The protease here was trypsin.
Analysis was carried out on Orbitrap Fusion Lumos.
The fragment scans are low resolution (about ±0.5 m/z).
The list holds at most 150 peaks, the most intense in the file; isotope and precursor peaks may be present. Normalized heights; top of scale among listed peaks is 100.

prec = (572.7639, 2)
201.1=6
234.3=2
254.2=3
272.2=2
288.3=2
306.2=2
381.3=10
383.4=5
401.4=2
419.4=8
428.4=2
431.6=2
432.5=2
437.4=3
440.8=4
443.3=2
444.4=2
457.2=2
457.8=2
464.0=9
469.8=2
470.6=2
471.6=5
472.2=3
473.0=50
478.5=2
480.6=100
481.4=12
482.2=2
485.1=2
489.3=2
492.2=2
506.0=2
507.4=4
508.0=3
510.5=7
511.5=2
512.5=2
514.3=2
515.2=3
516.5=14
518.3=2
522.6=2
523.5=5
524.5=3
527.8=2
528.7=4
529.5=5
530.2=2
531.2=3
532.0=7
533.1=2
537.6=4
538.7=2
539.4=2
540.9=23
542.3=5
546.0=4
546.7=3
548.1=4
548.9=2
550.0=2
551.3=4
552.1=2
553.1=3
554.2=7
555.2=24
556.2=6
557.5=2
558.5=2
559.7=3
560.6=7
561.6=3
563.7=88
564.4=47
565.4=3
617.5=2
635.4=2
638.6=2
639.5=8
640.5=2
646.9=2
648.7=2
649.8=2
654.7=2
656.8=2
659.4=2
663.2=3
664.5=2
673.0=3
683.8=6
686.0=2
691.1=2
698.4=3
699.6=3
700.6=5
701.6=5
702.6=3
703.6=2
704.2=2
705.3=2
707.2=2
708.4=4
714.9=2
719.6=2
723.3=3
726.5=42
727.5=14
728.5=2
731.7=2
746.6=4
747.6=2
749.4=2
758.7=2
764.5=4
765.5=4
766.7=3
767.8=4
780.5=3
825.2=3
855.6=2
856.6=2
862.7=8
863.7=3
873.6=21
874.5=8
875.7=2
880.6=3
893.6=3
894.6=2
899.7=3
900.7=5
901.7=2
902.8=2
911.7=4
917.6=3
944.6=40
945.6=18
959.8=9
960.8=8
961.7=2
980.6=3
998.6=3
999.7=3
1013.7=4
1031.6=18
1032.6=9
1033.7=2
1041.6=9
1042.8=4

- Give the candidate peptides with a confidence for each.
    LSAM(ox)SEEFSK [high]

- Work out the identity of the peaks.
  y2 (234.3) | y3 (381.3) | b4 (419.4) | y8-H2O^2 (464.0) | y8^2 (473.0) | y4 (510.5) | y4 iso1 (511.5) | y9^2 (516.5) | prec-H2O^2 (563.7) | b6-H2O (617.5) | b6 (635.4) | y5 (639.5) | y5 iso1 (640.5) | y6 (726.5) | y6 iso1 (727.5) | b7 (764.5) | y7 (873.6) | y7 iso1 (874.5) | b8-H2O (893.6) | b8-H2O iso1 (894.6) | b8 (911.7) | y8 (944.6) | y8 iso1 (945.6) | b9-H2O (980.6) | b9 (998.6) | y9 (1031.6) | y9 iso1 (1032.6)

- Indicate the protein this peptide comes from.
  Uncharacterized protein (SELMODRAFT_425597, D8STM0), residues 936 to 945 (not unique: other genes encoding it, 1).